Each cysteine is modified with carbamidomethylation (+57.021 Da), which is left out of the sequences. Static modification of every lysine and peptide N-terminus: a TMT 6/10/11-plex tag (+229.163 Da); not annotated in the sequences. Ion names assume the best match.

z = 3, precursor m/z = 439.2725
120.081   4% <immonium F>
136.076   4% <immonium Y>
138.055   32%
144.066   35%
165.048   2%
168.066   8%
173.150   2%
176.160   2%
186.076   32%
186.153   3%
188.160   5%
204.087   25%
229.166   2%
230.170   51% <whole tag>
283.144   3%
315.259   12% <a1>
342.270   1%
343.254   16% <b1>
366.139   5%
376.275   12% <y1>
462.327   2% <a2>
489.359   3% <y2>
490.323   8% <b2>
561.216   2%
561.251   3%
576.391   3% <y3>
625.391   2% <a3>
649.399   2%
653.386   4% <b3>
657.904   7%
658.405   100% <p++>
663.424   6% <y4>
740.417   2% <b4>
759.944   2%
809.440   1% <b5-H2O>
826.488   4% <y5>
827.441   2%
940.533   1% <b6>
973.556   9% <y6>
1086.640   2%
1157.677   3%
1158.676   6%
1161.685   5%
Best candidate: IFYSSIK
Estimated confidence: 99%
Mods: only the fixed ones | Share of listed intensity explained: 56% | Bond coverage: 6 of 6 | Source protein: Polypeptide N-acetylgalactosaminyltransferase 5 (GALNT5, Q7Z7M9) | Species: Homo sapiens | Measured neutral mass: 1314.796 Da

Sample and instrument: This one is from Homo sapiens. The study asks which biological pathways depend on each of the three main O-glycan initiating enzymes (GalNAc-T1, T2, T3) in keratinocytes. Isogenic HaCaT knockout lines were compared with wild type using transcriptomics, phosphoproteomics and differential O-glycoproteomics. These runs are high pH fractions of one TMT10plex-labelled mix of wild type and knockout clones, enriched for O-glycopeptides by Jacalin lectin. Sample conditions: run type: fraction series; strain: HaCaT; material: keratinocyte cell line; extract: Jacalin lectin enriched desialylated O-glycopeptides; method: TMT10plex, Orbitrap Fusion, HCD/ETD; mixed conditions: wild type, GALNT1 knockout, GALNT2 knockout, GALNT3 knockout (three clones each); fraction: high pH fraction 8. The digestion used trypsin.